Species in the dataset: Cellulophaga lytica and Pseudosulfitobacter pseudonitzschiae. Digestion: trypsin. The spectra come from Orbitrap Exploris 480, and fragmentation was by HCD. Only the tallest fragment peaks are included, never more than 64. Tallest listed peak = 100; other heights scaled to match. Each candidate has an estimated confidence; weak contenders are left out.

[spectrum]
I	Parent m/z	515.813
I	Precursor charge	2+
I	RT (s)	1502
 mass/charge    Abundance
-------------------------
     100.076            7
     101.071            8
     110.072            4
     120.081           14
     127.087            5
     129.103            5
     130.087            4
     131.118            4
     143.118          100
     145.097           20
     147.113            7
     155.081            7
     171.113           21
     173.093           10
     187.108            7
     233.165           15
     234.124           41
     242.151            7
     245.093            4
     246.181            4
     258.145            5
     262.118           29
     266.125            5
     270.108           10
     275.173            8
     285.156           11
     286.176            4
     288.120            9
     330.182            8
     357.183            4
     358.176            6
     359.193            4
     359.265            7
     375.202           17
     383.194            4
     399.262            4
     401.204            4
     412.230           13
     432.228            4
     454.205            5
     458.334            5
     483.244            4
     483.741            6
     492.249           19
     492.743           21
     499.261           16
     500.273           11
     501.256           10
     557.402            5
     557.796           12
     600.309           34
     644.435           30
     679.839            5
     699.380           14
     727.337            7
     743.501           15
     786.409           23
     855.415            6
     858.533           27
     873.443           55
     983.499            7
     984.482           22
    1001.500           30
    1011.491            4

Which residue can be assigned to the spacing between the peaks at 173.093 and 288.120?
The residue mass of aspartate (D) is 115.027, which matches the gap of 115.027.

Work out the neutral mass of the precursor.
Taking the proton mass 1.00728 off the m/z and then multiplying by 2 gives 1029.611 Da.

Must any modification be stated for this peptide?
No, none to report.

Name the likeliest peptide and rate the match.
ATDVSVVLVK
Confidence: 0.99

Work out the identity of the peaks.
129.103 (y1-18), 130.087 (y1-17), 145.097 (a2), 147.113 (y1), 155.081 (b2-18), 173.093 (b2), 246.181 (y2), 270.108 (b3-18), 288.120 (b3), 359.265 (y3), 458.334 (y4), 557.402 (y5), 644.435 (y6), 743.501 (y7), 858.533 (y8)
Probable co-eluting peptide: GLNFIQSSVTSHQK/3 at m/z 515.94, with 171.113 (b2), 275.173 (y2), 285.156 (b3), 412.230 (y3), 499.261 (y4), 600.309 (y5), 699.380 (y6), 786.409 (y7), 873.443 (y8), 1001.500 (y9)